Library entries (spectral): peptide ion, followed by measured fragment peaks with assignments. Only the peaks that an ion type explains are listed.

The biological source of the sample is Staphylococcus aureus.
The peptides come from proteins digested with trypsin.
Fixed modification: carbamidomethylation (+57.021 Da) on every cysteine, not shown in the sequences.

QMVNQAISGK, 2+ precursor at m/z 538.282
• 84.045(168) Imm-Q-17
• 84.081(163) Imm-K-17
• 86.097(286) Imm-L/I
• 101.071(208) a1
• 104.053(43) Imm-M
• 129.102(304) y1-18
• 130.087(84) y1-17
• 147.113(198) y1
• 186.124(96) y2-18
• 201.124(139) internal IS
• 204.134(399) y2
• 214.119(114) internal VN
• 232.111(312) a2
• 242.096(230) b2-18
• 243.080(113) b2-17
• 243.109(192) internal NQ
• 260.106(220) b2
• 273.156(54) y3-18
• 291.166(999) y3
• 341.164(97) b3-18
• 342.147(84) b3-17
• 342.178(61) internal VNQ
• 359.175(81) b3
• 404.250(341) y4
• 413.214(82) internal VNQA
• 427.231(57) internal NQAI
• 455.208(51) b4-18
• 475.287(367) y5
• 529.277(997) p-18(2+)
• 583.265(142) b5-18
• 584.251(155) b5-17
• 586.321(116) y6-17
• 603.347(241) y6
• 654.304(189) b6-18
• 655.293(183) b6-17
• 700.367(113) y7-17
• 717.389(628) y7
• 767.389(109) b7-18
• 816.458(452) y8
Confidence: 99%

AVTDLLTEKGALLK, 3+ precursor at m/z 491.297
• 129.066(45) internal GA
• 129.102(374) y1-18
• 130.087(143) y1-17
• 143.118(999) a2
• 147.113(283) y1
• 171.113(238) b2
• 189.088(57) internal TD-28
• 201.124(125) internal VT
• 217.082(185) internal TD
• 260.197(69) y2
• 312.155(46) internal TDL-18
• 330.166(238) internal TDL
• 355.235(48) internal GALL
• 443.250(47) internal TDLL
• 486.808(91) y9(2+)
• 501.341(62) y5
• 543.349(179) y10(2+)
• 600.863(91) y11(2+)
• 629.431(69) y6
• 642.384(56) y12-18(2+)
• 651.389(385) y12(2+)
• 758.470(133) y7
• 859.524(344) y8
• 972.602(113) y9
• 1085.677(65) y10
Confidence: 99%

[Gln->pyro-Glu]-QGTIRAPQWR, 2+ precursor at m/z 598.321
• 86.097(999) Imm-L/I
• 158.093(193) y1-17
• 159.092(298) Imm-W
• 175.119(848) y1
• 344.172(268) y2-17
• 355.198(347) a4
• 383.192(93) b4
• 463.773(107) y7(2+)
• 522.265(100) b5-17
• 539.292(341) b5
• 582.335(88) a6
• 586.309(713) y4
• 589.311(208) p-18(2+)
• 589.810(219) p-17(2+)
• 610.329(237) b6
• 657.346(792) y5
• 796.421(428) y6-17
• 807.447(137) a8
• 817.437(136) b8-18
• 835.445(572) b8
• 993.529(214) a9
• 1021.524(229) b9
Confidence: 99%

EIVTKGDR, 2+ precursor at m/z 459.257
• 72.082(372) Imm-V
• 84.045(186) Imm-E-18
• 84.081(531) Imm-K-17
• 86.097(999) Imm-L/I
• 102.056(134) a1
• 175.119(362) y1
• 215.140(670) a2
• 243.134(252) b2
• 338.193(215) y6(2+)
• 347.167(239) y3
• 450.248(379) p-18(2+)
• 475.263(102) y4
• 576.311(253) y5
• 675.381(284) y6
Confidence: 99%

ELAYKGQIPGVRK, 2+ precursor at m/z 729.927
• 102.056(142) a1
• 129.102(999) y1-18
• 136.076(720) Imm-Y
• 215.140(290) a2
• 243.132(205) b2
• 296.161(135) b3-18
• 303.212(154) y2
• 314.171(415) b3
• 491.808(153) y9(2+)
• 556.358(874) y5
• 573.345(193) y10(2+)
• 608.864(189) y11(2+)
• 669.440(244) y6
• 720.913(375) p-18(2+)
• 854.522(955) y8
• 903.480(132) b8
• 982.613(388) y9
Confidence: 99%